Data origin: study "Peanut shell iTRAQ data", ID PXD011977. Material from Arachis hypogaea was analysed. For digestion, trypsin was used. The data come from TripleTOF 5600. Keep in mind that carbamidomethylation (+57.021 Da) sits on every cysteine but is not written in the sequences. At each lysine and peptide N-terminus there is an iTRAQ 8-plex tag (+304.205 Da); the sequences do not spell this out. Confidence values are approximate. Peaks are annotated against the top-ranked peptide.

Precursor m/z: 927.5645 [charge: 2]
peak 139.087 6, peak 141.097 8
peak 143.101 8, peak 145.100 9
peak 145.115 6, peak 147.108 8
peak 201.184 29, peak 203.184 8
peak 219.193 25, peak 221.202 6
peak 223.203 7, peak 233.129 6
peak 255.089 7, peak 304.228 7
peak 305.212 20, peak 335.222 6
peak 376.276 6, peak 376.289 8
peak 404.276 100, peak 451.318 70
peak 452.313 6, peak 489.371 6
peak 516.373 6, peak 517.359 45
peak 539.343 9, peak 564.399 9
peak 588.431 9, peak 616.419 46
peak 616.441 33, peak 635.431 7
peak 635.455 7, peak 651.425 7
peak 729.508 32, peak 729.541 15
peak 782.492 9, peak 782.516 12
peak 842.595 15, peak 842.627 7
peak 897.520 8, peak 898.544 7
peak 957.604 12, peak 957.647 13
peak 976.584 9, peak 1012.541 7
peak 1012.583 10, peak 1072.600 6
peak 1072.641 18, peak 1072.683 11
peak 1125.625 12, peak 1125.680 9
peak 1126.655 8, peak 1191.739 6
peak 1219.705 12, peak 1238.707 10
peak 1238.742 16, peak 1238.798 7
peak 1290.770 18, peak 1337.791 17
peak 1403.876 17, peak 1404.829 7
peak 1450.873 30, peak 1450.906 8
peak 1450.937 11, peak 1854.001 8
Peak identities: 451.318 y1; 564.399 y2; 635.431 y3; 782.516 y4; 897.520 y5; 1012.541 y6; 1125.625 y7; 1238.742 y8; 1337.791 y9; 1450.873 y10; 404.276 b1; 517.359 b2; 616.441 b3; 729.508 b4; 842.595 b5; 957.647 b6; 1072.641 b7; 1219.705 b8; 1290.770 b9; 1403.876 b10; 376.289 a1; 489.371 a2; 588.431 a3; 305.212 cleaved tag
Peptide candidates:
  VLVLLDDFAIK: 99%
Modified residues: only the fixed ones
Elemental formula: C74[13C]14H148N18[15N]2O22
Theoretical neutral mass: 1853.1487 Da
Mass error: -18.5 ppm
Intensity explained: 58%
Bond coverage: 10 of 10
Protein's organism: Arachis hypogaea